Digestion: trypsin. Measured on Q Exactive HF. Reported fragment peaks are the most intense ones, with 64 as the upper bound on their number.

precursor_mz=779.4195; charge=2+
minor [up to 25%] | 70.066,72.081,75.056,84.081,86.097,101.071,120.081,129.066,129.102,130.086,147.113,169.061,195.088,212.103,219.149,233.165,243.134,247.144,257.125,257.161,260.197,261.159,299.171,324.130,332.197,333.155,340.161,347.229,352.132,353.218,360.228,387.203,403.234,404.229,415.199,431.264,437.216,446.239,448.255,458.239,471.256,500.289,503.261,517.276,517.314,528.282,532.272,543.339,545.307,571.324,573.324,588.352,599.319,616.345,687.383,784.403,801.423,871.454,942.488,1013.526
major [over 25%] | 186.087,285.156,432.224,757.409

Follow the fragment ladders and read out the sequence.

The neutral mass calculated from the precursor m/z 779.4195 and charge 2+ is 1556.824 Da.

y series read C-terminus first; origin at water plus a proton (19.018):
y1 147.113: +128.095 = K
y2 260.197: +113.084 = L/I
y3 347.229: +87.032 = S
y5 573.324: +226.095 = a gap that may be E + P (this step gives no order)
y7 757.409: +184.085 = a gap that may be P + S (this step gives no order)
y8 871.454: +114.045 = N
y9 942.488: +71.034 = A
y10 1013.526: +71.038 = A
What is left from the last y ion to MH+: 544.31 = unidentified residues

b series, N-terminal residue first, counted from a proton (1.007):
b2 186.087: +185.080 = a gap that may be A + N, or G + Q (this step gives no order)
b3 285.156: +99.069 = V
b4 432.224: +147.068 = F
b5 545.307: +113.083 = L/I
b6 616.345: +71.038 = A
b7 687.383: +71.038 = A
b8 801.423: +114.040 = N

From these steps alone: [gap 185.080]VFLAAN[gap 184.085][gap 226.095]SLK. Leu and Ile weigh the same, so both are written L.

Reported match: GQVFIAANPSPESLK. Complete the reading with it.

GQ weighs 185.080, for the gap of 185.080.
PS weighs 184.085, for the gap of 184.085.
PE weighs 226.095, for the gap of 226.095.
Total: 1556.820 Da calculated, 1556.824 Da from the precursor.

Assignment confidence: firm
Peak annotations: 70.066: imm(P) | 72.081: imm(V) | 84.081: imm(K-NH3) | 86.097: imm(L/I) | 101.071: imm(Q) | 120.081: imm(F) | 129.102: y1-H2O | 130.086: y1-NH3 | 147.113: y1 | 169.061: b2-NH3 | 186.087: b2 | 212.103: int. NP | 219.149: int. VF-CO | 233.165: int. FI-CO | 247.144: int. VF | 257.125: int. AAN | 257.161: a3 | 260.197: y2 | 261.159: int. FI | 285.156: b3 | 332.197: int. FIA | 347.229: y3 | 360.228: int. VFI | 403.234: int. FIAA | 404.229: a4 | 415.199: b4-NH3 | 431.264: int. VFIA | 432.224: b4 | 517.314: a5 | 528.282: b5-NH3 | 545.307: b5 | 573.324: y5 | 588.352: a6 | 599.319: b6-NH3 | 616.345: b6 | 687.383: b7 | 757.409: y7 | 784.403: b8-NH3 | 801.423: b8 | 871.454: y8 | 942.488: y9 | 1013.526: y10